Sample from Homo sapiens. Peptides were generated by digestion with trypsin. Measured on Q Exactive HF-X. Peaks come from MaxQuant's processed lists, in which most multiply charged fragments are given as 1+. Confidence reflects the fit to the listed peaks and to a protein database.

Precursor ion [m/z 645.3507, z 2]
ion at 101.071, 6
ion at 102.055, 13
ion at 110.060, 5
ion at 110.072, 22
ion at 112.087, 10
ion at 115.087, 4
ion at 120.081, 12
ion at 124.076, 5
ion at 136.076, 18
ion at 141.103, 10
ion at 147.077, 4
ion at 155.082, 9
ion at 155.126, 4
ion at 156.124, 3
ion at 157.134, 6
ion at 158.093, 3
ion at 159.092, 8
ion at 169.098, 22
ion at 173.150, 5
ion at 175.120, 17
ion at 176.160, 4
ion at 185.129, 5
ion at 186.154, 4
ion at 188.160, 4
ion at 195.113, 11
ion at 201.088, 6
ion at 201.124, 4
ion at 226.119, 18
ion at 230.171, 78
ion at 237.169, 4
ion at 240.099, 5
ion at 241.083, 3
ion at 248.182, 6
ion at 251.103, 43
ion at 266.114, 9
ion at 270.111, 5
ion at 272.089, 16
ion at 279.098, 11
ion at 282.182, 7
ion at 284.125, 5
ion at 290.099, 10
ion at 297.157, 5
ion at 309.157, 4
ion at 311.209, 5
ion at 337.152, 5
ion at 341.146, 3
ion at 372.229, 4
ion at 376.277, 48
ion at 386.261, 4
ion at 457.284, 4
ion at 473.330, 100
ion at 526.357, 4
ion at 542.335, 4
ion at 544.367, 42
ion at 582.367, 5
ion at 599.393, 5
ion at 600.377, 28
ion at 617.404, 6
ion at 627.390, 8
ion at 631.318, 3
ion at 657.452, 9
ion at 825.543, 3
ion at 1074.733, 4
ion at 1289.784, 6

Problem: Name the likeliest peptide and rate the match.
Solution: DYEGPAIAPK(tmt) (0.99)

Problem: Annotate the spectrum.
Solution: 102.055 [immonium E]; 136.076 [immonium Y]; 226.119 [internal GPA]; 230.171 [tag ion]; 251.103 [a2]; 266.114 [internal EGP-H2O]; 279.098 [b2]; 282.182 [internal PAI]; 284.125 [internal EGP]; 376.277 [y1]; 473.330 [y2]; 526.357 [y3-H2O]; 544.367 [y3]; 657.452 [y4]; 825.543 [y6]

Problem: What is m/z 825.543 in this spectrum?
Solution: Peak at m/z 825.543, assigned y6: the last 6 residues (PAIAPK), charge 1+.